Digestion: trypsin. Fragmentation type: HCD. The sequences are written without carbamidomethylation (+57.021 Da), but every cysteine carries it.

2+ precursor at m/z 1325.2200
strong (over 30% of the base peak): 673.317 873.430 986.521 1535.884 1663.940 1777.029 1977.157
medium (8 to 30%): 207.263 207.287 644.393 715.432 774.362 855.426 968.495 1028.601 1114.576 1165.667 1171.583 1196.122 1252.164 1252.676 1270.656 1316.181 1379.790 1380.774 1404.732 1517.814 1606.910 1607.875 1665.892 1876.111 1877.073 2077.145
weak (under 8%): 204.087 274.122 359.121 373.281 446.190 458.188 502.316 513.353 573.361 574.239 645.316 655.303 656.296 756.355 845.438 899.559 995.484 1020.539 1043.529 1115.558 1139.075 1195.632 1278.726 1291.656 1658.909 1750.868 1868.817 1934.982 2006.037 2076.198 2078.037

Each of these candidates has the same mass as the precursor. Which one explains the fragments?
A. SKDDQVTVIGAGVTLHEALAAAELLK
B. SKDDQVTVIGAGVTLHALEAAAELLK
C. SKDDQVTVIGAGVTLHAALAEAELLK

Answer: A
How many b and y ions does each candidate match? 33 for A, 31 for B and 27 for C.

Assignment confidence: 99%
Peak assignments:
int(DDQ)	359.121
y3	373.281
b4	446.190
int(DDQV)	458.188
y4	502.316
y5	573.361
b5	574.239
y6	644.393
a6	645.316
b6-H2O	655.303
b6-NH3	656.296
b6	673.317
y7	715.432
b7-H2O	756.355
b7	774.362
a8	845.438
b8-H2O	855.426
b8	873.430
y9	899.559
b9-H2O	968.495
b9	986.521
y10	1028.601
b10	1043.529
b11	1114.576
b23²⁺	1139.075
y11	1165.667
b12	1171.583
b24²⁺	1195.632
b25²⁺	1252.164
b13-H2O	1252.676
b13	1270.656
y12	1278.726
y13	1379.790
y15	1535.884
y16	1606.910
y17	1663.940
b17	1750.868
y18	1777.029
y19	1876.111
b19	1934.982
y20	1977.157
b20	2006.037
y21	2076.198